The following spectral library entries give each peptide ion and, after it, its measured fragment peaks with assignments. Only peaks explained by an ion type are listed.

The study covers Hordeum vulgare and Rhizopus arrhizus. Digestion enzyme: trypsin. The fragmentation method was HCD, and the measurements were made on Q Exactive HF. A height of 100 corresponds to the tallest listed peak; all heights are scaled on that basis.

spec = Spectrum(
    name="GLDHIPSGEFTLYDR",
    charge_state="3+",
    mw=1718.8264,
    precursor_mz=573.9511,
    peakList={120.081: (100, "F immonium"), 136.076: (12, "Y immonium"), 143.117: (13, "a2"), 175.119: (50, "y1"), 273.121: (10, "y2-NH3"), 423.200: (17, "b4"), 453.209: (66, "y3"), 508.289: (17, "a5"), 536.281: (47, "b5"), 566.293: (34, "y4"), 667.338: (37, "y5"), 777.401: (12, "b8"), 796.414: (12, "y6-H2O"), 814.414: (18, "y6")}
)
Assignment confidence: confident

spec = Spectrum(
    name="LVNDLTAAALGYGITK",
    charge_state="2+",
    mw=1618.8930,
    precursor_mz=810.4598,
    peakList={136.076: (29, "Y immonium"), 185.164: (100, "a2"), 213.160: (52, "b2"), 230.076: (28, "internal ND"), 248.159: (29, "y2"), 343.162: (44, "internal NDL"), 418.266: (34, "y4"), 442.227: (54, "b4"), 638.351: (63, "y6"), 822.460: (31, "y8"), 893.503: (56, "y9"), 964.540: (79, "y10"), 1065.583: (76, "y11")}
)
Assignment confidence: probable

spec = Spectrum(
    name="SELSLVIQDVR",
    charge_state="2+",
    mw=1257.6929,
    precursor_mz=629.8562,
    peakList={175.119: (39, "y1"), 189.088: (37, "a2"), 217.082: (100, "b2"), 274.187: (60, "y2"), 399.185: (37, "b4-H2O"), 517.273: (31, "y4"), 729.420: (66, "y6"), 842.517: (36, "y7"), 929.541: (79, "y8")}
)
Assignment confidence: confident

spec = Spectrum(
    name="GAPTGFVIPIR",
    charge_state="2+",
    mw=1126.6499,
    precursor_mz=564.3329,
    peakList={86.097: (76, "L/I immonium"), 101.071: (37, "a2"), 120.081: (48, "F immonium"), 171.112: (75, "internal PT-CO"), 199.107: (62, "internal PT"), 385.254: (44, "y3"), 498.339: (33, "y4"), 597.409: (44, "y5"), 801.493: (100, "y7"), 902.535: (45, "y8")}
)
Assignment confidence: confident